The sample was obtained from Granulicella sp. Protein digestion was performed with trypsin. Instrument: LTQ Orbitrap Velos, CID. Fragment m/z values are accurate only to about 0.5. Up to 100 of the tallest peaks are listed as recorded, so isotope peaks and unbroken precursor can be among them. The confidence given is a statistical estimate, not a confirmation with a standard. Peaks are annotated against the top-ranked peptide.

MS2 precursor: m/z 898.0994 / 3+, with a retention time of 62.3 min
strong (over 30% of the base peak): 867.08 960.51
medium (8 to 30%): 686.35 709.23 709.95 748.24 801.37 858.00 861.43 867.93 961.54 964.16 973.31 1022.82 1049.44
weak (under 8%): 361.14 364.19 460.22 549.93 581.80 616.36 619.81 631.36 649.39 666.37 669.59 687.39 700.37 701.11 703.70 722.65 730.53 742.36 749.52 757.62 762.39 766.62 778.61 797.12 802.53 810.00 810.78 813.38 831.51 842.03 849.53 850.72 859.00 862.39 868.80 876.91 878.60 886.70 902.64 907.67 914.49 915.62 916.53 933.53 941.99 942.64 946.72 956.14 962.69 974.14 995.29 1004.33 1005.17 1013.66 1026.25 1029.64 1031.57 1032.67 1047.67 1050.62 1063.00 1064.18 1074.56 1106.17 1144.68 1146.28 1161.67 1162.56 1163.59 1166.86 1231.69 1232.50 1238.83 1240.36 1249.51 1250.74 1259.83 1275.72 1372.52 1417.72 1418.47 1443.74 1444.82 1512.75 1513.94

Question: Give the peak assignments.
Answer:
ion	m/z
y3+	361.14
y6+	686.35
y7+	801.37
y9+	1049.44
y10+	1162.56
y11+	1249.51
y13+	1417.72
y13++	709.23
y15++	810.00
y16++	867.08
y17++	916.53
y18++	973.31
y19++	1022.82
b6+	649.39
b7+	748.24
b8+	861.43
b9+	960.51
b10+	1074.56
b12+	1275.72
b14+	1443.74
y16-H2O++	858.00
y18-H2O++	964.16
b15-H2O+	1512.75
y6+ isotope	687.39
y7+ isotope	802.53
b8+ isotope	862.39
b9+ isotope	961.54
y9+ isotope	1050.62
y10+ isotope	1163.59
b14+ isotope	1444.82
b15-H2O+ isotope	1513.94

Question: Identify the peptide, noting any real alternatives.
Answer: AEGYEVVLVNSNPASIM[Oxidation]TDPEVADR, 99%